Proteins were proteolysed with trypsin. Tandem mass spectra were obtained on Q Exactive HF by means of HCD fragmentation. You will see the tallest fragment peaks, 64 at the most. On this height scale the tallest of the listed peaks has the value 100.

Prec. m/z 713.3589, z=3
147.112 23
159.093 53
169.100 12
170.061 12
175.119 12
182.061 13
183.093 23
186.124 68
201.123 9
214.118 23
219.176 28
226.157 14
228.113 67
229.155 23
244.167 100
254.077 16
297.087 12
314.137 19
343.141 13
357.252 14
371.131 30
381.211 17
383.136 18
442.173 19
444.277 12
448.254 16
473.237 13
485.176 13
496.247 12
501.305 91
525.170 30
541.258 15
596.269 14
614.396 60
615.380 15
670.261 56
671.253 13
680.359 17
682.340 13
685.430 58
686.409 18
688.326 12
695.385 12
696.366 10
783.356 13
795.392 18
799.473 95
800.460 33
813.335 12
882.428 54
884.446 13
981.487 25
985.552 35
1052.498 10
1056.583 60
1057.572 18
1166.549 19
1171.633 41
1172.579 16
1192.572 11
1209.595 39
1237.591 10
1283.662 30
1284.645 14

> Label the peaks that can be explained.
  147.112 y(1)
  381.211 y(3)
  496.247 y(4)
  680.359 y(6)
  795.392 y(7)
  882.428 y(8)
  981.487 y(9)
  1166.549 y(11)
  1237.591 y(12)
  214.118 b(2)
  186.124 a(2)

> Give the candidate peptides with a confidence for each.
{"NVPTDINFANAVSDALDSFK": "99%"}

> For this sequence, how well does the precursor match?
m/z calculated: 713.3515. Resulting error: +10.3 ppm.

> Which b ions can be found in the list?
b2.